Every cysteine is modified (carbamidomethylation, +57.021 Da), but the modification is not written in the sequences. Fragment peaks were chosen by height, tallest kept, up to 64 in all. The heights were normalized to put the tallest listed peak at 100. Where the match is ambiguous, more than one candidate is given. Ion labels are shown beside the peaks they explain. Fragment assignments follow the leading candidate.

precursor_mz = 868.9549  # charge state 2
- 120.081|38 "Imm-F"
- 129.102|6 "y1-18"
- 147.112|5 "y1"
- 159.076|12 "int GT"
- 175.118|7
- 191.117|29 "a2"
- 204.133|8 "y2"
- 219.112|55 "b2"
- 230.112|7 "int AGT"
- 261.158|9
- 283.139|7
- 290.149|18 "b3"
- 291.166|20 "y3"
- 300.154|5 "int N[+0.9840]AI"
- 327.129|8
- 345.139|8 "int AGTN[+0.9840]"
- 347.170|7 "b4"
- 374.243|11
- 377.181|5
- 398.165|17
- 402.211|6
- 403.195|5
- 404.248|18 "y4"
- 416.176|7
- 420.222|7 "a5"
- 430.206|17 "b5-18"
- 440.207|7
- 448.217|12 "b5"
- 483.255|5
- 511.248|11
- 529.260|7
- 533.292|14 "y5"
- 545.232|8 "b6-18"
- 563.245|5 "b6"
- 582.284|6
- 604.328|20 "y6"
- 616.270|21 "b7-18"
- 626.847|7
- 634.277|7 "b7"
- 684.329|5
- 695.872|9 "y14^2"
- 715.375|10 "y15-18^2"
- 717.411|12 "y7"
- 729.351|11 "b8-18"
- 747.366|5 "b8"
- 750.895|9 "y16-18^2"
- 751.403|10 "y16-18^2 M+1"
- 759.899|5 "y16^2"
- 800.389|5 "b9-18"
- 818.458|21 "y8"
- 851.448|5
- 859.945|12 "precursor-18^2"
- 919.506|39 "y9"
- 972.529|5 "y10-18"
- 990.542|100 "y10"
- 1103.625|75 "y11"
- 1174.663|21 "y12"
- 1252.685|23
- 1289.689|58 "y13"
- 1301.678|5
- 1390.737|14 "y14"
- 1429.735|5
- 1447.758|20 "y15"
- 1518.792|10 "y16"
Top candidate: FAAGTN[+0.9840]AIATTLAELSGK
ID confidence: 0.99
Elemental formula: C76H125N19O27
Theoretical neutral mass: 1735.8992 Da
Mass error: -2.3 ppm
Matched intensity: 83%
Order not fixed by the main ion series: F1-A2

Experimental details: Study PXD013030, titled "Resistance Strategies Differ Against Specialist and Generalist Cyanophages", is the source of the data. Proteins were subjected to digestion with trypsin. Measured on Q Exactive (HCD).